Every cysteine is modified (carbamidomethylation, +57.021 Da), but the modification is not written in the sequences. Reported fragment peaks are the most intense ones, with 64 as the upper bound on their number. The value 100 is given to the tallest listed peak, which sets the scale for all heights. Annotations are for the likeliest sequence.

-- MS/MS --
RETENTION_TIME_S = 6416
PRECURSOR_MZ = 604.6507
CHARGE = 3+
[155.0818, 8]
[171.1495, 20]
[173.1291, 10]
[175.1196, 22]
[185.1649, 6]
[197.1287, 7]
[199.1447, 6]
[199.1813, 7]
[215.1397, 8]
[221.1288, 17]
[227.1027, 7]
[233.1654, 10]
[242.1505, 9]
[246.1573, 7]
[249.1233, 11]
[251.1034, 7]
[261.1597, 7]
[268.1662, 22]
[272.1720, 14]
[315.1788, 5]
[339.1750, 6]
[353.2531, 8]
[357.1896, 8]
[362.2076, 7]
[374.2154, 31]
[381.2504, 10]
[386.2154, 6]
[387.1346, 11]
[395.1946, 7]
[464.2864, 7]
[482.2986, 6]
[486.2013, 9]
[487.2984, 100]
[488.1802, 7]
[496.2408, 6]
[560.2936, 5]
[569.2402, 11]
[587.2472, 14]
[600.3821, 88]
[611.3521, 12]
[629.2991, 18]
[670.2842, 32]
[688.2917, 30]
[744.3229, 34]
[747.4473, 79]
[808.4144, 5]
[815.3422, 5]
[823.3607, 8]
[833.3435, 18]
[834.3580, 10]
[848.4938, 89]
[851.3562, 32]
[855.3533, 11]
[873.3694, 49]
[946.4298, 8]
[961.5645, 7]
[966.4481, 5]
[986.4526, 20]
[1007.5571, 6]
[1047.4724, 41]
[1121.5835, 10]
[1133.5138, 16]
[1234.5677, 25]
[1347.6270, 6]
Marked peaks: 175.1196 y_1 +R; 246.1573 y_2 +A; 374.2154 y_3 +Q; 487.2984 y_4 +I; 600.3821 y_5 +L; 747.4473 y_6 +F; 848.4938 y_7 +T; 961.5645 y_8 +I; 488.1802 b_4; 587.2472 b_5 +V; 688.2917 b_6 +T; 851.3562 b_7 +Y; 357.1896 y_3-NH3; 569.2402 b_5-H2O; 670.2842 b_6-H2O; 833.3435 b_7-H2O; 946.4298 b_8-H2O; 1047.4724 b_9-H2O; 823.3607 a_7; 197.1287 int. IT-H2O; 215.1397 int. IT; 221.1288 int. TF-CO; 227.1027 int. PE; 233.1654 int. FL-CO; 242.1505 int. IQ; 249.1233 int. TF; 261.1597 int. FL; 362.2076 int. ITF; 387.1346 int. PEC; 486.2013 int. PECV
Peptide candidates:
- TPECVTYITFLIQAR - 0.99
PTMs: only the fixed ones | Chemical formula: C82H130N20O24S | Theoretical neutral mass: 1810.9288 Da | Mass error: +0.8 ppm | Matched intensity: 65% | Measured neutral mass: 1810.930 Da | Order taken from the database: T1-C4

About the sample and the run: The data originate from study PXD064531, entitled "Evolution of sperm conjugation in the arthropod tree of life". Proteolysis: trypsin. The spectra were recorded on Orbitrap Fusion Lumos.